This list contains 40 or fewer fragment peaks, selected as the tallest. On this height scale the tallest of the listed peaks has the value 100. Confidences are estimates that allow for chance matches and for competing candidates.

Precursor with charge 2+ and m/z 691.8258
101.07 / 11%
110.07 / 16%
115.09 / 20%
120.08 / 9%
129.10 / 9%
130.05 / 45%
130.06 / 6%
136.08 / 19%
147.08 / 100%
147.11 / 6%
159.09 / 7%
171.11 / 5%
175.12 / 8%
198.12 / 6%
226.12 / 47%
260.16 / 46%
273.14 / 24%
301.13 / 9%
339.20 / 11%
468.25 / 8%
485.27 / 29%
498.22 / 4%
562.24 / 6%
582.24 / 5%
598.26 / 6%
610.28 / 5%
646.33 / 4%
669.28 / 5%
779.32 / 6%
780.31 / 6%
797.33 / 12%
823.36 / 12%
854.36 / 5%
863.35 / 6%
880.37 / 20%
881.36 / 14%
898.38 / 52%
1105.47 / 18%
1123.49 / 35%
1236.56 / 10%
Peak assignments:
101.07 Imm-Q
110.07 Imm-H
130.05 y1-NH3
147.08 y1
159.09 Imm-W
198.12 internal-PQ-CO
226.12 internal-PQ
260.16 y2
273.14 a2
301.13 b2
339.20 internal-PQI
468.25 y4-NH3
485.27 y4
498.22 b9++
562.24 b10++
582.24 b5
610.28 b11-NH3++
669.28 b6
779.32 b7-H2O
780.31 b7-NH3
797.33 b7
880.37 b8-H2O
881.36 b8-NH3
898.38 b8
1105.47 b10-H2O
1123.49 b10
1236.56 b11
Rank 1: NWGSHSQTPQIQ
Chance of being right: 0.98
Mods: none | Matched intensity: 83% | Backbone bonds with an ion: 8 of 11 | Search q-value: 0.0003 | Protein match: Crystallin, beta A1, like 1 (cryba1l1, A0A8M1N5I8) | Position in protein: 190-201 | Protein's organism: Danio rerio | Measured neutral mass: 1381.637 Da | Cleavage: one end was not made by the enzyme | Residues the ladder does not order: N1-W2, G3-H5

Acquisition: Sampled organism(s): Danio rerio. Proteolysis was carried out with trypsin. Spectrometer: Q Exactive. Fragments with a clear isotope pattern were recalculated as singly charged ions.